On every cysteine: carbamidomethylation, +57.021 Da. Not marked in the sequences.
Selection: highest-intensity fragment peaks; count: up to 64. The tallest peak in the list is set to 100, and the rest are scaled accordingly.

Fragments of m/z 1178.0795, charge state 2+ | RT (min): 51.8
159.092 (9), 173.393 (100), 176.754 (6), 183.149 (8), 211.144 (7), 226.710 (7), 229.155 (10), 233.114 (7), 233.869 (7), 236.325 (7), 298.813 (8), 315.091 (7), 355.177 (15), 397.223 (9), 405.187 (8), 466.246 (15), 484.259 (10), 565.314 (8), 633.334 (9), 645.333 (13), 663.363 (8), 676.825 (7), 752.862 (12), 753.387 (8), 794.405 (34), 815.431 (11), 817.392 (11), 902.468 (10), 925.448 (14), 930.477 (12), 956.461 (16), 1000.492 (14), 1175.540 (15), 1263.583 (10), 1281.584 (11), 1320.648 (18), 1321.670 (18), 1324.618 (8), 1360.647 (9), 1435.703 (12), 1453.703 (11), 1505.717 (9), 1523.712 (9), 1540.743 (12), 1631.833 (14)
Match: FLNAQAGDLSTYATSPIWSVVD (strong, 90%)
Molecular formula: C107H159N25O35
Explained intensity: 30%
Bonds covered: 6 of 21
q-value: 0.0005
Protein: Periplasmic oligopeptide-binding protein (oppA, A0A0D8FXN5)
Residues: 243-264
Organism: Ferrimicrobium acidiphilum
Precursor neutral mass: 2354.144 Da
Specificity: one end was not made by the enzyme
Residues whose order the peaks leave open: F1-A6, G7-D8, S10-T14, P16-V20, V21-D22
Peak annotations: 233.11 [y2], 815.43 [y7], 902.47 [y8], 645.33 [b6], 817.39 [b8], 930.48 [b9], 1453.70 [b14], 1540.74 [b15], 1320.65 [y12-18], 1000.49 [b10-17], 1263.58 [b12-18], 1435.70 [b14-18], 1523.71 [b15-17], 397.22 [internal PIW], 484.26 [internal SPIW], 159.09 [imm(W)]

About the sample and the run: The sample was prepared from Ferrimicrobium acidiphilum DSM 19497. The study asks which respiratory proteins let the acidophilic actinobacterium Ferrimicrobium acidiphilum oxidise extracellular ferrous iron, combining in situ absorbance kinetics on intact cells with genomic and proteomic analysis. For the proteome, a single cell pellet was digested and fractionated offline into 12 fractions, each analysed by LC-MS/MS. Sample details: run type: fraction series; strain: DSM 19497; material: cells; fraction: basic reverse phase fraction 03. Proteins were proteolysed with trypsin. Instrument: Orbitrap Fusion, HCD.